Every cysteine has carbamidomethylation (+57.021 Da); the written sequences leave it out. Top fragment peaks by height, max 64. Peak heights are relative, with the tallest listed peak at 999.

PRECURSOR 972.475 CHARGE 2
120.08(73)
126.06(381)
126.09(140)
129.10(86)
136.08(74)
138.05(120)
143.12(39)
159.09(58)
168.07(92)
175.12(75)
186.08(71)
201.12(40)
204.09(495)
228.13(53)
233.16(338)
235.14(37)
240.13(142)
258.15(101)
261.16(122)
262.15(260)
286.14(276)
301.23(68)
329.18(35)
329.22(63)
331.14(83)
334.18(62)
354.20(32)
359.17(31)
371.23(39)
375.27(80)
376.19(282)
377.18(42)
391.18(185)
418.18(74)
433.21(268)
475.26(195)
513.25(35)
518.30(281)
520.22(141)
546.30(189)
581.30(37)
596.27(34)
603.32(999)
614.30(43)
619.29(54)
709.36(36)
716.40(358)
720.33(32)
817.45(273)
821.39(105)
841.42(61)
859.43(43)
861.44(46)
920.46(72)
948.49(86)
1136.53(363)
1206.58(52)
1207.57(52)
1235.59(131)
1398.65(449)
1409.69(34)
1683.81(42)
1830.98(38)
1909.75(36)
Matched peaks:
391.18	y3
520.22	y4
619.29	y5
720.33	y6
821.39	y7
920.46	y8
1136.53	y10
1235.59	y11
1398.65	y12
1683.81	y15
261.16	b2
376.19	b3
433.21	b4
546.30	b5
709.36	b6
841.42	b15++
1206.58	b11-H2O
233.16	a2
518.30	a5
286.14	internal LDG
334.18	internal GIY
136.08	imm(Y)
Candidate peptides: {"FLDGIYVSEVTTVEKDE": "99%"}
Modifications: none
Monoisotopic mass: 1942.9412 Da
Intensity explained: 41%
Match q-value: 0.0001
Source protein: 60S ribosomal protein L6, putative (PF3D7_1323100, Q8IE85)
Location: 174-190
Organism: Plasmodium falciparum

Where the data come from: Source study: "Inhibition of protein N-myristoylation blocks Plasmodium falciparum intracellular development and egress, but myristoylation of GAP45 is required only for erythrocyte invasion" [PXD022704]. Sample: Plasmodium falciparum 3D7. Conditions of this sample: strain: 3D7; material: schizont-stage parasites (saponin-lysed infected erythrocytes); treatment: vehicle (DMSO); time: 11 hours labelling, 34 to 45 hours post-invasion; medium: RPMI 1640 with Albumax II; extract: YnMyr-labelled proteins, neutravidin enriched. Proteins were proteolysed with trypsin. Instrument | Q Exactive.